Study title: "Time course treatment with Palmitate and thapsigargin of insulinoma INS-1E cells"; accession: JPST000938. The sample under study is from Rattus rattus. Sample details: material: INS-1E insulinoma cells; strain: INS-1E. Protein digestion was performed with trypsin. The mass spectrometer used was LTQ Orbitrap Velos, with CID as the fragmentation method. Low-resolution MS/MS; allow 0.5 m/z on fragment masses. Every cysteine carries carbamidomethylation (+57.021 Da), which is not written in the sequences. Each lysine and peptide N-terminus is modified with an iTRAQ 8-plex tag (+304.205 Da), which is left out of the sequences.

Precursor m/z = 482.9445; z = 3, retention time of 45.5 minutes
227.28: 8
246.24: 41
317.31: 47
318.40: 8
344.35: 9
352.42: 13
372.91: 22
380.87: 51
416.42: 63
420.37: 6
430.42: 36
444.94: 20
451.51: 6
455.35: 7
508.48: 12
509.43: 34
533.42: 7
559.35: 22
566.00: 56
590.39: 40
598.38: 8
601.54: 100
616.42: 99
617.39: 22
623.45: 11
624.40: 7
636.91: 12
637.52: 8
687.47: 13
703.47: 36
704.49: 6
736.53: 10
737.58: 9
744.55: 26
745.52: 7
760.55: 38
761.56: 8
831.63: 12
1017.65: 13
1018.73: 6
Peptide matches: {"DLGLGAGELAAR": "99%"}
PTMs: only the fixed ones | Formula: C55[13C]7H107N18[15N]O20 | Mass error: -2.0 ppm | Cleavages seen: 11 of 11 | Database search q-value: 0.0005 | Precursor neutral mass: 1445.812 Da | Residues whose order the peaks leave open: none
Fragment assignments: {"y(2)": 246.24, "y(3)": 317.31, "y(7)^2": 344.35, "b(4)^2": 352.42, "y(8)^2": 372.91, "b(5)^2": 380.87, "b(6)^2": 416.42, "b(1)": 420.37, "y(4)": 430.42, "b(7)^2": 444.94, "b(8)^2": 509.43, "b(2)": 533.42, "y(5)": 559.35, "b(9)^2": 566.00, "b(3)": 590.39, "y(6)-18": 598.38, "b(10)^2": 601.54, "y(6)": 616.42, "y(6) iso1": 617.39, "b(11)^2": 636.91, "y(7)": 687.47, "b(4)": 703.47, "b(4) iso1": 704.49, "y(8)": 744.55, "y(8) iso1": 745.52, "b(5)": 760.55, "b(5) iso1": 761.56, "b(6)": 831.63, "b(8)": 1017.65, "b(8) iso1": 1018.73}